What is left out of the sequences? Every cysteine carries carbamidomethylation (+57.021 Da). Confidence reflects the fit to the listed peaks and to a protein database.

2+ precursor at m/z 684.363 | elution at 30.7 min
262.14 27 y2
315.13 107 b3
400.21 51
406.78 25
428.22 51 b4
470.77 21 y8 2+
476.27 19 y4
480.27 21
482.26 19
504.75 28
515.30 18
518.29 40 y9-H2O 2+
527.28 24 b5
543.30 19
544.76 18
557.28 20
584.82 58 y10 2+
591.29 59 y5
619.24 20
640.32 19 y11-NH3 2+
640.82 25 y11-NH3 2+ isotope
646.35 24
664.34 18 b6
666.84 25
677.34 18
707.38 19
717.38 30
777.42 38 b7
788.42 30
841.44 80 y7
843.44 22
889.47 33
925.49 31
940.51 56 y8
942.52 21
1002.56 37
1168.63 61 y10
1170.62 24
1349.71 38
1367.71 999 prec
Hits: {"AQDIVHIDLTDK": 0.99}
Calculated monoisotopic mass: 1366.7092 Da
Cleavages seen: 8 of 11
Protein match: Ribosomal silencing factor RsfS (rsfS, A0A0H3CCI2)
Residues: 47-58
Precursor neutral mass: 1366.711 Da
Order taken from the database: A1-Q2, L9-T10, D11-K12

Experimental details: Sample origin: Caulobacter vibrioides NA1000. Conditions of this sample: strain: NA1000; medium: PYE. The proteins were cleaved with trypsin. Acquisition was done on timsTOF Pro.